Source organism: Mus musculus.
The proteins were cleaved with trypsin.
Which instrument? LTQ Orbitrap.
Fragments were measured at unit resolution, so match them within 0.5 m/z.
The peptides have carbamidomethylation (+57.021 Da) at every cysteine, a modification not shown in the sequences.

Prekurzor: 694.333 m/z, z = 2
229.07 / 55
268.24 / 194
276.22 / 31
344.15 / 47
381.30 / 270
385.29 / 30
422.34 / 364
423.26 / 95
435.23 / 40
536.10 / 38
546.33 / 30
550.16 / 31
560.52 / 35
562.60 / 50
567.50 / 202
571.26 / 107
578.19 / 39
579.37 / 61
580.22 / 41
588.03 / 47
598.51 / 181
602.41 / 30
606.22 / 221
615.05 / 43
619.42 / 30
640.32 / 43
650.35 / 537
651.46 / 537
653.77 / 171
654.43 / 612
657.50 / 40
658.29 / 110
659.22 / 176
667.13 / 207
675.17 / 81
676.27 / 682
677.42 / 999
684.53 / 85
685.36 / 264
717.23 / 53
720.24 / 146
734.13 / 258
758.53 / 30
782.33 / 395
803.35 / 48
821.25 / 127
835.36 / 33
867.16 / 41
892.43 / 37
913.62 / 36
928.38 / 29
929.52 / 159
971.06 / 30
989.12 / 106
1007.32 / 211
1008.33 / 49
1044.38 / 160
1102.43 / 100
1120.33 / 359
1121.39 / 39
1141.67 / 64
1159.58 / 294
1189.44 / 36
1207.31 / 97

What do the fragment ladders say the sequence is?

The neutral mass is 1386.651 Da for the 2+ precursor at m/z 694.333.

y series, C-terminal residue first, counted from water plus a proton (19.018):
y ion 268.24: +249.22 = an unassigned stretch
y ion 381.30: +113.06 = L/I
y ion 567.50: +186.20 = W
y ion 654.43: +86.93 = S
y ion 782.33: +127.90 = K/Q
y ion 929.52: +147.19 = F
y ion 1044.38: +114.86 = D
y ion 1159.58: +115.20 = D
Delta (MH+ - last y): 228.08 = tentatively D + L/I, or E + V, or M + P, or N + N, order unknown

b ladder, starting at 1.007 for a proton, read from the N-terminus:
b2 229.07: +228.06 = tentatively D + L/I, or E + V, or M + P, or N + N, order unknown
b3 344.15: +115.08 = D
b5 606.22: +262.07 = tentatively D + F, or D + M(+15.99), or M + M, or V + Y, order unknown
b6 734.13: +127.91 = K/Q
b7 821.25: +87.12 = S
b8 1007.32: +186.07 = W
b9 1120.33: +113.01 = L/I
b10 1207.31: +86.98 = S
MH+ less water exceeds the last b ion by 162.34, corresponding to an unassigned stretch

The steps fix [228.06]DDF(K/Q)SWLS[162.34], where a mass stands for residues that they leave open. Any L could be I.

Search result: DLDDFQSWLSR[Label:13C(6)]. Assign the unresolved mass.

The gap of 228.06 is DL, calculated 228.111.
The gap of 162.34 is R[Label:13C(6)], calculated 162.121.
Peptide mass: 1386.651 Da (calculated).

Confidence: 99%
Ions assigned: [(229.07, "b2"), (268.24, "y2"), (344.15, "b3"), (381.30, "y3"), (567.50, "y4"), (571.26, "y9-H2O^2"), (578.19, "a5"), (606.22, "b5"), (654.43, "y5"), (685.36, "precursor-H2O^2"), (717.23, "b6-NH3"), (734.13, "b6"), (782.33, "y6"), (803.35, "b7-H2O"), (821.25, "b7"), (929.52, "y7"), (1007.32, "b8"), (1008.33, "b8 isotope"), (1044.38, "y8"), (1102.43, "b9-H2O"), (1120.33, "b9"), (1121.39, "b9 isotope"), (1159.58, "y9"), (1189.44, "b10-H2O"), (1207.31, "b10")]